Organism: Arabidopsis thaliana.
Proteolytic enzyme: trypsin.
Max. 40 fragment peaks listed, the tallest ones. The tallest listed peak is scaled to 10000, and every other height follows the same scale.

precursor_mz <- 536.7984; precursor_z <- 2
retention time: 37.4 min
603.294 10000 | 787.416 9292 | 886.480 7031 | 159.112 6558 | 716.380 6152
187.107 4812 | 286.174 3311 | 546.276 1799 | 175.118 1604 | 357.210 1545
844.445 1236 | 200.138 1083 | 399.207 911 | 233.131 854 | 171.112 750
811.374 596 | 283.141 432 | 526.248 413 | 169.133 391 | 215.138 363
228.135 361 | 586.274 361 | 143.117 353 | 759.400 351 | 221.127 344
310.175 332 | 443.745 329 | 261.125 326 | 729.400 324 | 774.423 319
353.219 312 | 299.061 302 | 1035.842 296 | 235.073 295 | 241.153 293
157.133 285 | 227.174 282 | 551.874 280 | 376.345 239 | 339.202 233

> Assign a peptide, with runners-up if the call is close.
SVVALGFSHR (99%)

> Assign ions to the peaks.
{"y1 +R": 175.118, "y3 +SH": 399.207, "y4 +F": 546.276, "y5 +G": 603.294, "y6 +L": 716.380, "y7 +A": 787.416, "y8 +V": 886.480, "y8^2": 443.745, "b2 +SV": 187.107, "b3 +V": 286.174, "b4 +A": 357.210, "y5-NH3": 586.274, "b4-H2O": 339.202, "a2": 159.112, "internal-VA-CO": 143.117, "internal-VA": 171.112}

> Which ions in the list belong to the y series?
y1, y3, y4, y5, y6, y7 and y8.